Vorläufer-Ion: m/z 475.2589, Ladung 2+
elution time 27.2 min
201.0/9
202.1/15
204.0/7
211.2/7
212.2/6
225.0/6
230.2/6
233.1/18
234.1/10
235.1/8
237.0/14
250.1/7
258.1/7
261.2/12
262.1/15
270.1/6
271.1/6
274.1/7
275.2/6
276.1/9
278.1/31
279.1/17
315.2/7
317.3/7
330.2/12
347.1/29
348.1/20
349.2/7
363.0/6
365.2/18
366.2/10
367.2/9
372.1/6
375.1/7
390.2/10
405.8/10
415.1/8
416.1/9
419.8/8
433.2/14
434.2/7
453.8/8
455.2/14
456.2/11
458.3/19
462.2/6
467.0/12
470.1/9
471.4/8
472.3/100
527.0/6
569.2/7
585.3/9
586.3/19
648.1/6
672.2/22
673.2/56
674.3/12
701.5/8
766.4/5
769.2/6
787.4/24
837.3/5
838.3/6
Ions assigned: 262.1 = y2 +SR, 375.1 = y3 +I, 472.3 = y4 +P, 585.3 = y5 +I, 278.1 = b2 +YN, 365.2 = b3 +S, 455.2 = y4-NH3, 261.2 = b2-NH3, 347.1 = b3-H2O, 250.1 = a2
Peptide candidates:
1. YNSIPISR (prob. 0.99)
Calculated monoisotopic mass: 948.5029 Da; Intensity explained: 30%; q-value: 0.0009; Species: Bacillus subtilis; Observed mass: 948.503 Da; Stretches of unproven order: Y1-N2, S7-R8

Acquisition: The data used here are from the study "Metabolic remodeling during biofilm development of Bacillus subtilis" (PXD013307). Source organism: Bacillus subtilis subsp. subtilis NCIB 3610 = ATCC 6051 = DSM 10. Conditions of this sample: strain: NCIB 3610; material: pellicle biofilm cells; time: 28 h. Enzymatic digestion was performed using trypsin. The spectra were recorded with HCD fragmentation. The fragment scans are low resolution (about ±0.5 m/z).